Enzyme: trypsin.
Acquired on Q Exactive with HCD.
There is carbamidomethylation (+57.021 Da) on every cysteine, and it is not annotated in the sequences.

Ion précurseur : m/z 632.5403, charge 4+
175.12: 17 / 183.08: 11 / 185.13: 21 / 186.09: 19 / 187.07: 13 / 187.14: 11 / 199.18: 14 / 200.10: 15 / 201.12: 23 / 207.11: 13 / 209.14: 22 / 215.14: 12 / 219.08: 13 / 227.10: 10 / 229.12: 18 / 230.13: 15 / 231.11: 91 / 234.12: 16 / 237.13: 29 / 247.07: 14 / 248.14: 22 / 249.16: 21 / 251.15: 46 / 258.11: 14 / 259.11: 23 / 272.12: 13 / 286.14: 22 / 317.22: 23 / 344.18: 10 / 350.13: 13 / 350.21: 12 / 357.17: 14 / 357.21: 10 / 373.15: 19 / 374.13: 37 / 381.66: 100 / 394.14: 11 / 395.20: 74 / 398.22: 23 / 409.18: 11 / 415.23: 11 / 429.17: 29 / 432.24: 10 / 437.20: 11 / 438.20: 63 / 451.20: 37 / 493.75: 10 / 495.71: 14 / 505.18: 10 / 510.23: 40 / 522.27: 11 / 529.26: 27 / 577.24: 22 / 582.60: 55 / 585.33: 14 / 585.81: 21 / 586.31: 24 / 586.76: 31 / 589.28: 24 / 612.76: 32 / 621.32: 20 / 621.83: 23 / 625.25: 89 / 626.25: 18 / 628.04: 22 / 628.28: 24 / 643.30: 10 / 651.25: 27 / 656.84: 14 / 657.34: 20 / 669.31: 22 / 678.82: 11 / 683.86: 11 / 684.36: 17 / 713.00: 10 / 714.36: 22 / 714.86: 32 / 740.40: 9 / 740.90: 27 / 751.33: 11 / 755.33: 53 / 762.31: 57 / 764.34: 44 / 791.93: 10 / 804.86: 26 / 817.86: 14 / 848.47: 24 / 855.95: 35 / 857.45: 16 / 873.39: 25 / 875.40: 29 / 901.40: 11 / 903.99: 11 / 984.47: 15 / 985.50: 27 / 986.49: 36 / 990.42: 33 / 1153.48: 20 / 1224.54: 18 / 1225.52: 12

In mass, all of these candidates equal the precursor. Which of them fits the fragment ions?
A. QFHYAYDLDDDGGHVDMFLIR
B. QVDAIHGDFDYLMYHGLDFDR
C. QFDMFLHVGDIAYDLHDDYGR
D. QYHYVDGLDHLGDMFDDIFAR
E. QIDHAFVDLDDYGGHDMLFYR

Answer C: QFDMFLHVGDIAYDLHDDYGR.

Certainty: 99%
Labelled peaks: 175.12 is y1, 185.13 is internal IA, 201.12 is internal DI-CO, 209.14 is internal HV-CO, 219.08 is internal DM-CO, 229.12 is internal DI, 237.13 is internal HV, 247.07 is internal DM, 248.14 is a2, 251.15 is internal LH, 259.11 is b2-NH3, 272.12 is internal VGD, 286.14 is internal GDI, 350.13 is internal AYD, 350.21 is internal LHV, 357.17 is internal GDIA, 373.15 is b3-H2O, 374.13 is b3-NH3, 381.66 is y6++, 394.14 is internal FDM, 395.20 is y3, 398.22 is internal FLH, 409.18 is internal HVGD, 438.20 is y7++, 451.20 is b7-H2O++, 495.71 is y8++, 505.18 is b4-NH3, 510.23 is y4, 577.24 is y9++, 582.60 is y15+++, 586.76 is b10-H2O++, 612.76 is y10++, 625.25 is y5, 628.04 is parent-H2O++++, 628.28 is parent-NH3++++, 643.30 is b11-H2O++, 651.25 is b5-H2O, 669.31 is y11++, 678.82 is b12-H2O++, 713.00 is y18+++, 751.33 is y19+++, 755.33 is y13++, 762.31 is y6, 764.34 is b6-H2O, 804.86 is y14++, 817.86 is b14-H2O++, 873.39 is y15++, 875.40 is y7, 901.40 is b7-H2O, 990.42 is y8, 1153.48 is y9